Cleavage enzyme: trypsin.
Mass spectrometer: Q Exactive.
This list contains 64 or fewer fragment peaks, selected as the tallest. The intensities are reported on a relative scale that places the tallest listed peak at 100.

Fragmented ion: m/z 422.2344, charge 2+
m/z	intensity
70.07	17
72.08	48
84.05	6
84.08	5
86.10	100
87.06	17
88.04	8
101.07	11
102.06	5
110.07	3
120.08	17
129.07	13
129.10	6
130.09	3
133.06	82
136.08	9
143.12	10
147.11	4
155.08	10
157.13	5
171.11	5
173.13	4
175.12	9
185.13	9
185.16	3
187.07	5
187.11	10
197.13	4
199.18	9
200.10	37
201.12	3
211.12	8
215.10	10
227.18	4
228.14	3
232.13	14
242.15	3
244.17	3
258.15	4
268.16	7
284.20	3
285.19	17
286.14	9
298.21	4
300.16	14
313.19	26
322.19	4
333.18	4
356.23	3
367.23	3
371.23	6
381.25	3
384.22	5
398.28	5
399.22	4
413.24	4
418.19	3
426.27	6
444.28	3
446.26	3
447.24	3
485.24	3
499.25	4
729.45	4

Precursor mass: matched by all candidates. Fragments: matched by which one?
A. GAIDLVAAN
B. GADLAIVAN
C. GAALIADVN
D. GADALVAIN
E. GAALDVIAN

GAALIADVN, option C.

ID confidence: near certain
Marked peaks:
133.06 y1 +N
232.13 y2 +V
418.19 y4 +AD
129.07 b2 +GA
200.10 b3 +A
313.19 b4 +L
426.27 b5 +I
215.10 y2-NH3
101.07 a2
285.19 a4
398.28 a5
157.13 int AL-CO
185.13 int AL
187.07 int AD
199.18 int LI-CO
227.18 int LI
286.14 int ADV
298.21 int ALI
300.16 int IAD
399.22 int IADV
413.24 int LIAD
72.08 V immonium
86.10 L/I immonium
87.06 N immonium
88.04 D immonium